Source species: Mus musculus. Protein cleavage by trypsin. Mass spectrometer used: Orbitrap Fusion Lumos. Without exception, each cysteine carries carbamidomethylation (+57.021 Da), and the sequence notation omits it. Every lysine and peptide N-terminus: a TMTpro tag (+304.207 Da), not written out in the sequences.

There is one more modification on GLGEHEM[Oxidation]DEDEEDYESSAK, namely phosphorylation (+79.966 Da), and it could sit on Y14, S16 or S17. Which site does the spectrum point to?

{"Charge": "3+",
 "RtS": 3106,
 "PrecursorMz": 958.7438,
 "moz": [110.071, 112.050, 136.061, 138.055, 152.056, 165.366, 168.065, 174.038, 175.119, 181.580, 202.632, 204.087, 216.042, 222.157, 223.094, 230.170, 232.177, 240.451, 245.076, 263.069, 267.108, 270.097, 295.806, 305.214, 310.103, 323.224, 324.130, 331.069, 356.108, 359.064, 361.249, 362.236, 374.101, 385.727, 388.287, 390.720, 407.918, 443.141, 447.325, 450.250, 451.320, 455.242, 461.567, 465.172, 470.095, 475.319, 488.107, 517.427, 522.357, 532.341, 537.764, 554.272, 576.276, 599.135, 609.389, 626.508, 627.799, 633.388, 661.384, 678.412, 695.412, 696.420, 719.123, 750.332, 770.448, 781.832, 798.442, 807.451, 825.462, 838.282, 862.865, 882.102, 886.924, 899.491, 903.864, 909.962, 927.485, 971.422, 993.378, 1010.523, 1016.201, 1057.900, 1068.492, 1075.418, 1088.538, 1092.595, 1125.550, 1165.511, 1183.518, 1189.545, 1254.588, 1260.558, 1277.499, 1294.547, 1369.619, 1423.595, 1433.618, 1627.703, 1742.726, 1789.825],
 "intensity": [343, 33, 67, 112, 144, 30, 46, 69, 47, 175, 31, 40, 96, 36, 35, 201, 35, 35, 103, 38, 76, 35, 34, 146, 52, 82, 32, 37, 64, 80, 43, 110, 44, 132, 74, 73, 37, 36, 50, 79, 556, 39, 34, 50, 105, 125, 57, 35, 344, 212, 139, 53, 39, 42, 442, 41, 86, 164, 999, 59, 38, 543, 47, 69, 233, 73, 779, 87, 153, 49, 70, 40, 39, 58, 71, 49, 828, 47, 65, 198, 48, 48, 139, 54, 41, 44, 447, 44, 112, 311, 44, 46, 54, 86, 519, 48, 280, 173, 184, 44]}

Modified at Y14: GLGEHEM[Oxidation]DEDEEDY[Phospho]ESSAK. Localization to Y14 is in line with y4 at 696.420 and y5 at 825.462; localization to S16 is not. Localization to Y14 is in line with y3 at 609.389, y4 at 696.420 and y5 at 825.462; localization to S17 is not.

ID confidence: 99%
Interpreted peaks:
y1	451.320
y2	522.357
y3	609.389
y4	696.420
y5	825.462
y6	1068.492
y7	1183.518
b1	362.236
b2	475.319
b3	532.341
b4	661.384
b5	798.442
b6	927.485
b7^2+	537.764
b8	1189.545
b10	1433.618
b11^2+	781.832
b13^2+	903.864
y4-H2O	678.412
y5-H2O	807.451
y7-H2O	1165.511
y8-H2O	1294.547
y9-H2O	1423.595
b5-H2O^2+	390.720
b6-H2O^2+	455.242
b7-CH4SO	1010.523
b8-CH4SO	1125.550
b9-CH4SO	1254.588
b10-CH4SO	1369.619
b12-CH4SO	1627.703
b13-CH4SO	1742.726
a2	447.325
a4	633.388
a5	770.448
a6	899.491
internal-DE	245.076
internal-M[Oxidation]D	263.069
internal-EH	267.108
internal-GEH	324.130
internal-DY[Phospho]-CO	331.069
internal-DY[Phospho]	359.064
internal-EDY[Phospho]-H2O	470.095
internal-EDY[Phospho]	488.107
imm H	110.071
imm Y(ph)	216.042
intact tag	305.214